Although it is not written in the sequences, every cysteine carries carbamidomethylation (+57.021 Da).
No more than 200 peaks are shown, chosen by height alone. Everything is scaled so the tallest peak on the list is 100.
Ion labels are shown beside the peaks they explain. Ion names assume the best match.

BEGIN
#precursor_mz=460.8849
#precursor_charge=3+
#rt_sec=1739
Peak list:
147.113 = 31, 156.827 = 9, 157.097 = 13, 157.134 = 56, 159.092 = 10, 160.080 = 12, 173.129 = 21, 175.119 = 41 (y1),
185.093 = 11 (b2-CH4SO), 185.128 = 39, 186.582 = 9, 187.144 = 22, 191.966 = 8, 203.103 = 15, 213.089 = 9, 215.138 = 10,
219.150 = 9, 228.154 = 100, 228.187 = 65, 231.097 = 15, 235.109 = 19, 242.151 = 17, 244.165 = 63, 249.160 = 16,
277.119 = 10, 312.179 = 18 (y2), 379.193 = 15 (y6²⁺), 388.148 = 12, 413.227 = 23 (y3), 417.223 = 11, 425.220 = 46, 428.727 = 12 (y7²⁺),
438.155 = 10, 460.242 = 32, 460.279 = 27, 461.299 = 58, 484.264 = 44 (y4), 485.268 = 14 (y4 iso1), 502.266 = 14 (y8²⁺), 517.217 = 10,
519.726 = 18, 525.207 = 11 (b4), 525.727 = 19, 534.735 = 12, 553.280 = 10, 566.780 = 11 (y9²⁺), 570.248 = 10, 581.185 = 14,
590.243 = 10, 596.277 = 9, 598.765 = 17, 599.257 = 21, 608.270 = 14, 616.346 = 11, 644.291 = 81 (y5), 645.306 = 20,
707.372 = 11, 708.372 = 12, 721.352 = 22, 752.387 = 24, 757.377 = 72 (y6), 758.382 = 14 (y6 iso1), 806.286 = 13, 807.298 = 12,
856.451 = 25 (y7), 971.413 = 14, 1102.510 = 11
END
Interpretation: M(ox)TEFVLCATHR
Assignment confidence: 99%
Mods: oxidation on M1
Molecular formula: C58H93N17O18S2
Explained intensity: 27%
From protein: Kallikrein-1E2 (KLK1E2, Q6H321)
Protein positions: 192-202
Taxon: Equus caballus

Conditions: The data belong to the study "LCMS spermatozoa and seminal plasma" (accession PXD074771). Sample organism: Equus caballus. The sample: material: spermatozoa (semen pellet). Digestion was done with trypsin. Instrument: Q Exactive HF, HCD.